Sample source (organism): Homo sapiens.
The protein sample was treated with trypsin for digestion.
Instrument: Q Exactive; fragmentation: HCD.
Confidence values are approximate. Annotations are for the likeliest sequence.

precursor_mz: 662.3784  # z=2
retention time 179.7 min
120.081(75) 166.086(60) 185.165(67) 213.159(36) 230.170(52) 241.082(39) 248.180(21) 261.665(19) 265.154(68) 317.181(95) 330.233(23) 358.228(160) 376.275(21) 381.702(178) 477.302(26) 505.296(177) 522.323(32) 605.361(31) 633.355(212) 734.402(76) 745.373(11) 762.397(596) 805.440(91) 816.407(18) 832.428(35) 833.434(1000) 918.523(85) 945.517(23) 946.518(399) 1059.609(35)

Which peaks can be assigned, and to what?
  166.09 y_1
  265.15 y_2
  358.23 b_1
  505.30 b_2
  633.36 b_3
  762.40 b_4
  833.43 b_5
  946.52 b_6
  1059.61 b_7
  745.37 b_4-NH3
  816.41 b_5-NH3
  330.23 a_1
  477.30 a_2
  605.36 a_3
  734.40 a_4
  805.44 a_5
  918.52 a_6
  185.17 internal-IV-CO
  213.16 internal-IV
  120.08 Imm-F
  230.17 intact tag

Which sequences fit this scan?
[TMT6plex]-QFQEAIIVF, probability 99%

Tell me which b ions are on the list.
b1, b2, b3, b4, b5, b6 and b7.

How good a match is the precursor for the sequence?
m/z calculated: 662.3791. Resulting error: -1.1 ppm.